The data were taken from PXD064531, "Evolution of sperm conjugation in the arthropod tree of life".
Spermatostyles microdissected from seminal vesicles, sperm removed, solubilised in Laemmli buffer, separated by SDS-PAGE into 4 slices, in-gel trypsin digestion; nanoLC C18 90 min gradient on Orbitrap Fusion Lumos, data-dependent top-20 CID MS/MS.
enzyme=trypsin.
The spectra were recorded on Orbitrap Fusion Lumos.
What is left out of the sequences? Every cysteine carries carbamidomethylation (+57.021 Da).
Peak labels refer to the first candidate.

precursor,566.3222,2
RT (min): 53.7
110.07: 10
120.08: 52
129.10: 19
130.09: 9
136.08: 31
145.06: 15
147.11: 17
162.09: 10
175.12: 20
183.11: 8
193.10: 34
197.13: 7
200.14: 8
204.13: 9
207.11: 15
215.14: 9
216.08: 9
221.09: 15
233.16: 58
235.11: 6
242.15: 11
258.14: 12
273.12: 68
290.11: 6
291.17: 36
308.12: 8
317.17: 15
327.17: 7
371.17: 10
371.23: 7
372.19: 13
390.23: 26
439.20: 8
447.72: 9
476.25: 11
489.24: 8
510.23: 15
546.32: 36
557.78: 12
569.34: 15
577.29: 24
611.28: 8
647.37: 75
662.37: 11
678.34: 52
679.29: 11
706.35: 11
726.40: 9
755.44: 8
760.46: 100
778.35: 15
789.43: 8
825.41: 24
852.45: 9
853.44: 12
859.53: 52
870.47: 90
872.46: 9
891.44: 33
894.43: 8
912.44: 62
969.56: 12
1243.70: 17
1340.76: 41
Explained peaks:
760.46 → y8
647.37 → y7
273.12 → b3
859.53 → y9
546.32 → y6
291.17 → y3
390.23 → y4
129.10 → y1-18
147.11 → y1
145.06 → b2
372.19 → b4
969.56 → y10-18
258.14 → internal-TGV
130.09 → y1-17
204.13 → y2
371.23 → internal-VLTG
Top candidate: SGQVLTGVVSGK
Probability correct: 99%
Alternatives: none
Mods: none | Chemical formula: C48H86N14O17 | Monoisotopic mass: 1130.6295 Da | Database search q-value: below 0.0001 | From protein: Amine oxidase domain-containing protein (g.28406, A0A1B6GBZ3) | Location: 415-426